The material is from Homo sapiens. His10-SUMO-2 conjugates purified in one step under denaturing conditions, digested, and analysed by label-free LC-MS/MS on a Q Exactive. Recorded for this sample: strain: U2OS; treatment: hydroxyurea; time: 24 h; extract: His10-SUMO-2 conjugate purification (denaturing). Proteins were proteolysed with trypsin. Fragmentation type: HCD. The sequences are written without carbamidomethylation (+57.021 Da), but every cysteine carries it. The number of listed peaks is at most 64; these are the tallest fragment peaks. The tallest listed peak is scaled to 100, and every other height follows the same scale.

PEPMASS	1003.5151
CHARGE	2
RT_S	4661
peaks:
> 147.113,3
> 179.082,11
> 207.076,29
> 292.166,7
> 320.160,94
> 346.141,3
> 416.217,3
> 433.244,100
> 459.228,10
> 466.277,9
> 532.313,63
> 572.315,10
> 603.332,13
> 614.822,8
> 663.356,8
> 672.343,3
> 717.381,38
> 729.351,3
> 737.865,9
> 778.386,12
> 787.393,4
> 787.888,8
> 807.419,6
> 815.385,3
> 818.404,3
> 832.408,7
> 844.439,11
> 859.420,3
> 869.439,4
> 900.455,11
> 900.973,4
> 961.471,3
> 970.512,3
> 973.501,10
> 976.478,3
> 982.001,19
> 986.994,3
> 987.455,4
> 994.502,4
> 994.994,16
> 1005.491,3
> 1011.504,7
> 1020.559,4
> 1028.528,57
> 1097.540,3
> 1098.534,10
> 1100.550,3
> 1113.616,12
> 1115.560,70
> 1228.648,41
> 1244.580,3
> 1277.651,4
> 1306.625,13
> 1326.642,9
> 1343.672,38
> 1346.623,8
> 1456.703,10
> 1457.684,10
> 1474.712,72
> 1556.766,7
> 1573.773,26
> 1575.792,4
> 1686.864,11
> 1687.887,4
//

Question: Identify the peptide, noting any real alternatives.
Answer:
#1 [Carbamyl]-YILVMDISPVDNHRYK (99%)

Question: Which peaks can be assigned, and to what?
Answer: y(1)+ 147.113; a(1)+ 179.082; b(1)+ 207.076; a(2)+ 292.166; b(2)+ 320.160; VMD internal 346.141; b(3)+ 433.244; LVMD internal 459.228; y(3)+ 466.277; b(4)+ 532.313; y(4)+ 603.332; y(10)++ 614.822; b(5)+ 663.356; y(11)++ 672.343; y(5)+ 717.381; y(12)-NH3++ 729.351; y(12)++ 737.865; b(6)+ 778.386; y(13)++ 787.393; y(13)++ isotope 787.888; y(6)-NH3+ 815.385; y(6)+ 832.408; p-H2O++ 994.502; p-NH3++ 994.994; y(8)-NH3+ 1011.504; y(8)+ 1028.528; y(9)-H2O+ 1097.540; y(9)-NH3+ 1098.534; y(9)+ 1115.560; y(10)+ 1228.648; y(11)-NH3+ 1326.642; y(11)+ 1343.672; y(12)-H2O+ 1456.703; y(12)-NH3+ 1457.684; y(12)+ 1474.712; y(13)-NH3+ 1556.766; y(13)+ 1573.773; y(14)+ 1686.864

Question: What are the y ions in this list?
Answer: y1, y3, y4, y5, y6, y8, y9, y10, y11, y12, y13 and y14.

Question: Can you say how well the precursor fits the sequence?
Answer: Calculation gives m/z 1003.5118, hence an error of +3.2 ppm.

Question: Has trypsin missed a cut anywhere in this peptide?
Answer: Cleavage did not occur after R14; the total is 1.